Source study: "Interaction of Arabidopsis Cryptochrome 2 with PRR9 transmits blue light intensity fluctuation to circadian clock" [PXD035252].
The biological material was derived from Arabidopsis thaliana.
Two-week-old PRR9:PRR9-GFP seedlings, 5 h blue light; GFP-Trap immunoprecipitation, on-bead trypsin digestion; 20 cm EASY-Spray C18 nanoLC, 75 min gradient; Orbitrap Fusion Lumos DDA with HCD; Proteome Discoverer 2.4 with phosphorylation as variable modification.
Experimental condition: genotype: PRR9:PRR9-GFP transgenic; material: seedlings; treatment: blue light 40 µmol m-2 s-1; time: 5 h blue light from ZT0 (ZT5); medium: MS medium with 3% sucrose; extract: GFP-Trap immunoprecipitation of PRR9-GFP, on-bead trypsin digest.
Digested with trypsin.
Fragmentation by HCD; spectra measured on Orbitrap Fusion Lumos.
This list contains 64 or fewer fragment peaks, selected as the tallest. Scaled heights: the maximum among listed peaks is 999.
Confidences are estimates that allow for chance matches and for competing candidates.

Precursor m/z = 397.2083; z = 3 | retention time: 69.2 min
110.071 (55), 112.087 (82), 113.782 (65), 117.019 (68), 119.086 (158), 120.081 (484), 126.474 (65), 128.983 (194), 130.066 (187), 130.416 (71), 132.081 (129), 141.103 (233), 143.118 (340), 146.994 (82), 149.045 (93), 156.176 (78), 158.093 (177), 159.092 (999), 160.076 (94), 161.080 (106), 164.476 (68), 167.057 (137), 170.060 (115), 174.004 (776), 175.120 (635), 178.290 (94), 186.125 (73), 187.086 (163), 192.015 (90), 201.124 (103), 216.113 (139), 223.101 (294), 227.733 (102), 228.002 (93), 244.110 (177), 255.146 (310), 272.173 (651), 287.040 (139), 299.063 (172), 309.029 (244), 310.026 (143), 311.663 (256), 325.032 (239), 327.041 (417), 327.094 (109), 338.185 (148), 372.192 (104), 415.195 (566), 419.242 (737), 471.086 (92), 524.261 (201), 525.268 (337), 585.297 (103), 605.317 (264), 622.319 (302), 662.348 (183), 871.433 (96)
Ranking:
* (cam)-KGGDLGWFPR - 70%
Peak annotations: {"y1": 175.120, "y2": 272.173, "y3": 419.242, "y4": 605.317, "y5": 662.348, "b1": 186.125, "b4": 415.195, "b6": 585.297, "y1-NH3": 158.093, "y2-NH3": 255.146, "internal GW-CO": 216.113, "internal GW": 244.110, "imm. R-NH3": 112.087, "imm. F": 120.081, "imm. W": 159.092}